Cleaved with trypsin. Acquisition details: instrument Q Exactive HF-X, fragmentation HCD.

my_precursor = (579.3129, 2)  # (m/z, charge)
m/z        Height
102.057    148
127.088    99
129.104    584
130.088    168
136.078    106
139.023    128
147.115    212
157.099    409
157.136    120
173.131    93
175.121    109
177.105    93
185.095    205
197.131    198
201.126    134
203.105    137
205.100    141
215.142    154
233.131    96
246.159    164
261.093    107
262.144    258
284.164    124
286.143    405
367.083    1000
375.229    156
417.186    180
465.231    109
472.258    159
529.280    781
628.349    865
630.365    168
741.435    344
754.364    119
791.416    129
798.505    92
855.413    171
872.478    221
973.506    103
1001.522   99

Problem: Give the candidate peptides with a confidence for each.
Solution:
1. GVEMIVGPEAR - very high

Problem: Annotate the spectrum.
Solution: imm. E 102.057; a2 129.104; b2 157.099; y1 175.121; y2 246.159; EM internal 261.093; b3 286.143; b4 417.186; y4 472.258; y5 529.280; y6 628.349; y7 741.435; y8 872.478; y9 1001.522

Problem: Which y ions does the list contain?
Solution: y1, y2, y4, y5, y6, y7, y8 and y9.

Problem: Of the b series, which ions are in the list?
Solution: b2, b3 and b4.

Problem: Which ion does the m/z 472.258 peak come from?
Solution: What appears at m/z 472.258 is y4, namely the last 4 residues (PEAR), charge 1+.